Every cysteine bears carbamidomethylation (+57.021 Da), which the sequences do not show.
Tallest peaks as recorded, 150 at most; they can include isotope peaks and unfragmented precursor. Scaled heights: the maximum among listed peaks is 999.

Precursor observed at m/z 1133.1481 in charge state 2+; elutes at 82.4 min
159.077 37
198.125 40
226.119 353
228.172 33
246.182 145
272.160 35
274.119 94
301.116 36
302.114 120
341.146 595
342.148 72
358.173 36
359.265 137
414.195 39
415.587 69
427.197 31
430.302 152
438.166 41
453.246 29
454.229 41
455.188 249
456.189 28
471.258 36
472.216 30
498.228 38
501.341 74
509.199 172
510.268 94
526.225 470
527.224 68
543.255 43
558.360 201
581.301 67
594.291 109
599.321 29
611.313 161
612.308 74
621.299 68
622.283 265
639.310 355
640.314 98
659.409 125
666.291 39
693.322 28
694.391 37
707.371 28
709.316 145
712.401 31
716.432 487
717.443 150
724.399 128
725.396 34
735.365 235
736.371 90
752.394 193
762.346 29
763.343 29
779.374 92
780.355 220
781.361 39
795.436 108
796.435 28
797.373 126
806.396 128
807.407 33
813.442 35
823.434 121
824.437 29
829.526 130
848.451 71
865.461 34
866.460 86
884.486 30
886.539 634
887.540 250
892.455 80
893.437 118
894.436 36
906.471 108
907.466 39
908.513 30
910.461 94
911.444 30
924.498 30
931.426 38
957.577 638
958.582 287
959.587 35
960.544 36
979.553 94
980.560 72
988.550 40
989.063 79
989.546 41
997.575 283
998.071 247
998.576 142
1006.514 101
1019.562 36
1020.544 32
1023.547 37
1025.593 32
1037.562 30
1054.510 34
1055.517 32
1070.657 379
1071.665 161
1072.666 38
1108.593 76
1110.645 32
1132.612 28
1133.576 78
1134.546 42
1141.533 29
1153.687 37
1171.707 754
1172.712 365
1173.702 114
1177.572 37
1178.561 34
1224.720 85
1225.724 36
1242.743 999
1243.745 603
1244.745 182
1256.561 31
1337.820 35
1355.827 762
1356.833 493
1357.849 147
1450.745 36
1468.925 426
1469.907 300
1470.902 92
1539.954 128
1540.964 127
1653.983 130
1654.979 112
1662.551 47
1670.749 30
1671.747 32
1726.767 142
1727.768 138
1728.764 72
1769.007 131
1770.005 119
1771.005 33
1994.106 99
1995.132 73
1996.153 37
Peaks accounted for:
m/z 159.08: b2
m/z 198.13: internal PQ-CO
m/z 226.12: internal PQ
m/z 228.17: y2-H2O
m/z 246.18: y2
m/z 272.16: b3
m/z 301.12: internal DNA
m/z 341.15: internal PQD
m/z 342.15: internal PQD isotope
m/z 359.27: y3
m/z 414.20: internal DNAL
m/z 430.30: y4
m/z 454.23: internal LPQD
m/z 455.19: internal PQDN
m/z 456.19: internal PQDN isotope
m/z 501.34: y5
m/z 526.23: internal PQDNA
m/z 527.22: internal PQDNA isotope
m/z 558.36: y6
m/z 594.29: b6-H2O
m/z 612.31: b6
m/z 639.31: internal PQDNAL
m/z 640.31: internal PQDNAL isotope
m/z 659.41: y7
m/z 709.32: b7-NH3
m/z 716.43: y8
m/z 779.37: b8-H2O
m/z 780.36: b8-NH3
m/z 781.36: b8-NH3 isotope
m/z 797.37: b8
m/z 829.53: y9
m/z 886.54: y10
m/z 887.54: y10 isotope
m/z 892.46: b9-H2O
m/z 893.44: b9-NH3
m/z 894.44: b9-NH3 isotope
m/z 910.46: b9
m/z 957.58: y11
m/z 958.58: y11 isotope
m/z 959.59: y11 2nd isotope
m/z 988.55: y21-H2O++
m/z 989.06: y21-NH3++
m/z 997.58: y21++
m/z 998.07: y21++ isotope
m/z 998.58: y21++ 2nd isotope
m/z 1006.51: b10-NH3
m/z 1023.55: b10
m/z 1070.66: y12
m/z 1071.67: y12 isotope
m/z 1072.67: y12 2nd isotope
m/z 1153.69: y13-H2O
m/z 1171.71: y13
m/z 1172.71: y13 isotope
m/z 1224.72: y14-H2O
m/z 1225.72: y14-H2O isotope
m/z 1242.74: y14
m/z 1243.75: y14 isotope
m/z 1244.75: y14 2nd isotope
m/z 1337.82: y15-H2O
m/z 1355.83: y15
m/z 1356.83: y15 isotope
m/z 1468.93: y16
m/z 1539.95: y17
m/z 1540.96: y17 isotope
m/z 1653.98: y18
m/z 1654.98: y18 isotope
m/z 1769.01: y19
m/z 1770.01: y19 isotope
m/z 1771.01: y19 2nd isotope
m/z 1994.11: y21
Best hit: SALPQDNALLATLAGLGTGAAIVK (confident, 99%)
Chemical formula: C100H173N27O32; Calculated mass: 2264.2740 Da; Explained intensity: 72%; Backbone bonds with an ion: 20 of 23; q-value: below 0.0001; Precursor neutral mass: 2264.282 Da; Residues whose order the peaks leave open: S1-A2, P4-Q5, V23-K24

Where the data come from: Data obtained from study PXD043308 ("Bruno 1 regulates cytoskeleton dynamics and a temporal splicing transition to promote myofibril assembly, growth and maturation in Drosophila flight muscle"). Sample species: Drosophila melanogaster. Sample details: material: flight muscle. Protein digestion was performed with trypsin. Instrument: Q Exactive HF, HCD.